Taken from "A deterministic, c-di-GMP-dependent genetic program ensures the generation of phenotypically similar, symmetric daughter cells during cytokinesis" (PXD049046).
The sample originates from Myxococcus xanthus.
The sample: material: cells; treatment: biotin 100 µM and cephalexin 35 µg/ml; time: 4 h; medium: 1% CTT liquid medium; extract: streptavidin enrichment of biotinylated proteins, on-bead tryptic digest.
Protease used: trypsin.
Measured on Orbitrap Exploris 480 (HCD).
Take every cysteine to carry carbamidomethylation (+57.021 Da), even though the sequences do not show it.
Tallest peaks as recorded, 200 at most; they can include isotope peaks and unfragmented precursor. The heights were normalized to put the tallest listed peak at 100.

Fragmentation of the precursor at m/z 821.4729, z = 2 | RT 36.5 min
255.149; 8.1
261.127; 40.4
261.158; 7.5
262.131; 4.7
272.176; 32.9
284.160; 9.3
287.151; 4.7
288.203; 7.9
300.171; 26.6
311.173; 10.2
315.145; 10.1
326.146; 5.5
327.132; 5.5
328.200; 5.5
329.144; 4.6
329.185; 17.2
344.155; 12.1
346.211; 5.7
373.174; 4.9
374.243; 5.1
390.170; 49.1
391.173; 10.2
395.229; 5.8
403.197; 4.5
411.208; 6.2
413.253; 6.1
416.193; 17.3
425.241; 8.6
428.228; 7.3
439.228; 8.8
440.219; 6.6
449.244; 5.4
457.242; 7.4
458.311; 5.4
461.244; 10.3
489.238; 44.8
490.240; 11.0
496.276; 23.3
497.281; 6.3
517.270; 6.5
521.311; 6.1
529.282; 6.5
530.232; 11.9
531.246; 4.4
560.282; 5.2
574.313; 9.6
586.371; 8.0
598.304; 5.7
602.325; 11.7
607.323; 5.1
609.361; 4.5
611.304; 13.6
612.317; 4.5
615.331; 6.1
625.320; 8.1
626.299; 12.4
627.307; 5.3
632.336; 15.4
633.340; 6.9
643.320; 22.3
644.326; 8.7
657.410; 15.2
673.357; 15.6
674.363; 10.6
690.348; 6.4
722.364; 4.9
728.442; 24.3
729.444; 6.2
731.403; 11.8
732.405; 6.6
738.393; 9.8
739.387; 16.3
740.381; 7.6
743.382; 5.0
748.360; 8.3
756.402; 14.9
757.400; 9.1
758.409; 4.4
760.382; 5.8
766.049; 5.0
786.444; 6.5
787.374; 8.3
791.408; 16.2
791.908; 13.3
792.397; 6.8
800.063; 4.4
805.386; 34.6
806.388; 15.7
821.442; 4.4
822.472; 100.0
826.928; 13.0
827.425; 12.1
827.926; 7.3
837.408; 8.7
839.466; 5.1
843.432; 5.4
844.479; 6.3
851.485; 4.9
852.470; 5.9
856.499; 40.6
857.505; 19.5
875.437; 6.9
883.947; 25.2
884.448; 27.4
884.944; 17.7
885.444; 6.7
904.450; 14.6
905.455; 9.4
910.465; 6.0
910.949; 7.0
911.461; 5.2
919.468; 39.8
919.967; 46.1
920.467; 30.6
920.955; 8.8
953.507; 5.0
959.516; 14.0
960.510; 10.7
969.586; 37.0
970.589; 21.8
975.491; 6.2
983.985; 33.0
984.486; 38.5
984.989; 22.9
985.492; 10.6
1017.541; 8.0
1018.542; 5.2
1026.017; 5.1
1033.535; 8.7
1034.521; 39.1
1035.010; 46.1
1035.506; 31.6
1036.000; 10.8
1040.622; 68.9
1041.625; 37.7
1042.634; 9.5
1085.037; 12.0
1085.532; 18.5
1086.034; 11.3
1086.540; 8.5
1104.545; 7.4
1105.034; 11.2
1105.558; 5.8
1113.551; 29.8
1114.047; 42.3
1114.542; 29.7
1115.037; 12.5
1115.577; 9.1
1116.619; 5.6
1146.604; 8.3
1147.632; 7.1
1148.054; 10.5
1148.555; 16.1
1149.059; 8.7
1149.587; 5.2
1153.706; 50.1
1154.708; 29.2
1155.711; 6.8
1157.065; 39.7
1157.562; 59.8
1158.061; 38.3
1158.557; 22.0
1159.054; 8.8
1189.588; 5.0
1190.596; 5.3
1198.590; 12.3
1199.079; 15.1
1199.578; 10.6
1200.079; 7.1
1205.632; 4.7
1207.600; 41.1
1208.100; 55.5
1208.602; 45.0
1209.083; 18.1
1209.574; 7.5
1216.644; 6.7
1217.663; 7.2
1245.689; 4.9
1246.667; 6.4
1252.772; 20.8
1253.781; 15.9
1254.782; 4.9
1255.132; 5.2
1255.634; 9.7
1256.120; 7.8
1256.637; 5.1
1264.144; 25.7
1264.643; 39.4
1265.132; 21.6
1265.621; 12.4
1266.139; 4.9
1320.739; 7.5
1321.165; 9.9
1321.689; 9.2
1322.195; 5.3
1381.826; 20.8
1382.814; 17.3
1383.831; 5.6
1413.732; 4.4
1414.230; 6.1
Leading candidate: M[Oxidation]IEVIAIQAAQAVLR, probability 99%
Modified residues: oxidation on M1
Precursor mass error: +1.8 ppm
Intensity explained: 23%
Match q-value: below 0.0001
Ions assigned: {"288.20": "y2", "458.31": "y4", "586.37": "y5", "657.41": "y6", "728.44": "y7", "856.50": "y8", "969.59": "y9", "1040.62": "y10", "1153.71": "y11", "1252.77": "y12", "1381.83": "y13", "261.13": "b2", "390.17": "b3", "489.24": "b4", "602.33": "b5", "673.36": "b6", "786.44": "b7", "839.47": "y8-NH3", "425.24": "b4-CH4SO", "609.36": "b6-CH4SO", "461.24": "a4", "262.13": "b2+i", "391.17": "b3+i", "490.24": "b4+i", "674.36": "b6+i", "729.44": "y7+i", "857.51": "y8+i", "970.59": "y9+i", "1041.63": "y10+i", "1042.63": "y10+2i", "1154.71": "y11+i", "1155.71": "y11+2i", "1253.78": "y12+i", "1254.78": "y12+2i"}